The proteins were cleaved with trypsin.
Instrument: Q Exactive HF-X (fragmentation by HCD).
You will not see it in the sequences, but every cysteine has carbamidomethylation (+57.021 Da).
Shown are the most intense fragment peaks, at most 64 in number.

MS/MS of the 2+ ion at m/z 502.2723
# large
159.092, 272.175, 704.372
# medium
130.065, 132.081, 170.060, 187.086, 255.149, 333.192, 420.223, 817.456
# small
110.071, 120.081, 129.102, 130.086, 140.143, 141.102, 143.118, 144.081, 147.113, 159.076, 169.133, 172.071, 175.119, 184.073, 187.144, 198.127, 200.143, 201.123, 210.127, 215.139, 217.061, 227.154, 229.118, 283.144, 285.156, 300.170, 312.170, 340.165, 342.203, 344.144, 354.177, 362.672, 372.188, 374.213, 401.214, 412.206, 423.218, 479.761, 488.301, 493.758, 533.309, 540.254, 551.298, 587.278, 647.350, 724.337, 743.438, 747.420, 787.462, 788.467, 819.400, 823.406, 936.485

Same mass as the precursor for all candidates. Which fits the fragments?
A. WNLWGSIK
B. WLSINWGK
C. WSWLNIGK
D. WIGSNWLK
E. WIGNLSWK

E, i.e. WIGNLSWK.

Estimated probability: 0.99
Interpreted peaks:
mz,ion
129.102,y1-H2O
130.086,y1-NH3
147.113,y1
159.092,W immonium
172.071,internal GN
201.123,internal LS
272.175,a2
285.156,internal IGN
300.170,b2
333.192,y2
372.188,internal GNLS
420.223,y3
493.758,parent-NH3^2+
533.309,y4
647.350,y5
704.372,y6
817.456,y7